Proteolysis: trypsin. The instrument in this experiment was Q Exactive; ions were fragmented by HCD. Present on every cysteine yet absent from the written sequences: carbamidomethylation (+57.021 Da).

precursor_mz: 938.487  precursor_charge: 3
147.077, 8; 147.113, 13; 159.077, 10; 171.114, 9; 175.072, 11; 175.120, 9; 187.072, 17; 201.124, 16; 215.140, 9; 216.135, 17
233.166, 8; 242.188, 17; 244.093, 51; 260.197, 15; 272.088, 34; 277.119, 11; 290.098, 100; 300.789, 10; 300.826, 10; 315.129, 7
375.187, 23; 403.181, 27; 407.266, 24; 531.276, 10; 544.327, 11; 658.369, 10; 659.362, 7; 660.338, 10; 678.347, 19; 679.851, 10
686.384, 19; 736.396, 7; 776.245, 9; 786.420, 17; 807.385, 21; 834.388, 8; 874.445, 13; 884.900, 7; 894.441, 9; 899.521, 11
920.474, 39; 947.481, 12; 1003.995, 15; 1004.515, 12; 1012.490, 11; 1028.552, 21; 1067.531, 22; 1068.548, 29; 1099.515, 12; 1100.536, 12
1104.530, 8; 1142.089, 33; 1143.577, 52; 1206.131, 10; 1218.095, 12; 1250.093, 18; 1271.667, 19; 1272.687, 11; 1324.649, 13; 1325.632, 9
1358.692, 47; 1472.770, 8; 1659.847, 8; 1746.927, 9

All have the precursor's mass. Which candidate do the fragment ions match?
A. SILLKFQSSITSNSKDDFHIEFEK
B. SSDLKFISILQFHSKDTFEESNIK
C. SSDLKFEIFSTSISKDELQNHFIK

C, which is SSDLKFEIFSTSISKDELQNHFIK. Matched b and y ions per candidate: 2 for A, 10 for B and 27 for C.

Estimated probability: 99%
What each peak is:
| m/z | ion |
|---|---|
| 147.11 | y1 |
| 260.20 | y2 |
| 407.27 | y3 |
| 544.33 | y4 |
| 658.37 | y5 |
| 786.42 | y6 |
| 899.52 | y7 |
| 1028.55 | y8 |
| 1143.58 | y9 |
| 1271.67 | y10 |
| 1358.69 | y11 |
| 679.85 | y11²⁺ |
| 736.40 | y12²⁺ |
| 1659.85 | y14 |
| 1746.93 | y15 |
| 947.48 | y16²⁺ |
| 1068.55 | y18²⁺ |
| 1142.09 | y19²⁺ |
| 1206.13 | y20²⁺ |
| 175.07 | b2 |
| 290.10 | b3 |
| 403.18 | b4 |
| 531.28 | b5 |
| 678.35 | b6 |
| 807.39 | b7 |
| 920.47 | b8 |
| 1067.53 | b9 |
| 242.19 | y2-H2O |
| 272.09 | b3-H2O |
| 660.34 | b6-H2O |
| 1324.65 | b12-H2O |
| 1325.63 | b12-NH3 |
| 147.08 | a2 |
| 375.19 | a4 |
| 201.12 | int. SI |
| 216.14 | int. SK |
| 277.12 | int. FE |